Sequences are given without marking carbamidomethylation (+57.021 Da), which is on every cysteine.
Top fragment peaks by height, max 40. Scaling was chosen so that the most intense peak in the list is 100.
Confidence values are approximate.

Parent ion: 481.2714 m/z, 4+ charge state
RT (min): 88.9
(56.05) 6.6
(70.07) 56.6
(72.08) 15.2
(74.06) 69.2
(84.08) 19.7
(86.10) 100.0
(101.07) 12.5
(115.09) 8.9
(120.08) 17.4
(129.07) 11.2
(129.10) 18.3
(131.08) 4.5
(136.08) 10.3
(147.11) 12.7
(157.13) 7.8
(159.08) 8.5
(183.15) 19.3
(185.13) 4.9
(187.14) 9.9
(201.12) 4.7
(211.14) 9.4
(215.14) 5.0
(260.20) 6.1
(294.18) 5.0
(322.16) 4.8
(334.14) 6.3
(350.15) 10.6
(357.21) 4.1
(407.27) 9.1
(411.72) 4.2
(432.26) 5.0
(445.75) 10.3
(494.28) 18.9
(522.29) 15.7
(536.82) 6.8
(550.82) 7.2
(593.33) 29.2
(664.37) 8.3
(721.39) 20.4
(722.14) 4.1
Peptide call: KLDKEYLPITGAADFIK, firm
Matched intensity: 86%
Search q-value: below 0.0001
Source protein: Aspartate aminotransferase (CNAG_06026, J9W2B5)
Measured neutral mass: 1921.056 Da
Order not shown by the fragments: K1-D3, K4-L7
Peak labels:
- y(1) +K, 147.11
- y(1)^2, 74.06
- y(2) +I, 260.20
- y(3) +F, 407.27
- y(4) +D, 522.29
- y(5) +A, 593.33
- y(6) +A, 664.37
- y(7) +G, 721.39
- y(8)^2 +T, 411.72
- b(3) +KLD, 357.21
- b(7)^2, 445.75
- b(8)^2 +P, 494.28
- b(9)^2 +I, 550.82
- y(1)-H2O, 129.10
- internal GA-CO, 101.07
- internal GA, 129.07
- internal TG-CO, 131.08
- internal TG, 159.08
- internal LP-CO, 183.15
- internal IT-CO, 187.14
- internal LP, 211.14
- internal IT, 215.14
- internal ADF, 334.14
- P immonium, 70.07
- K-NH3 immonium, 84.08
- L/I immonium, 86.10
- F immonium, 120.08
- Y immonium, 136.08

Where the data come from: The biological material was derived from Cryptococcus neoformans VNI. Proteins were subjected to digestion with trypsin. Source instrument: Q Exactive HF.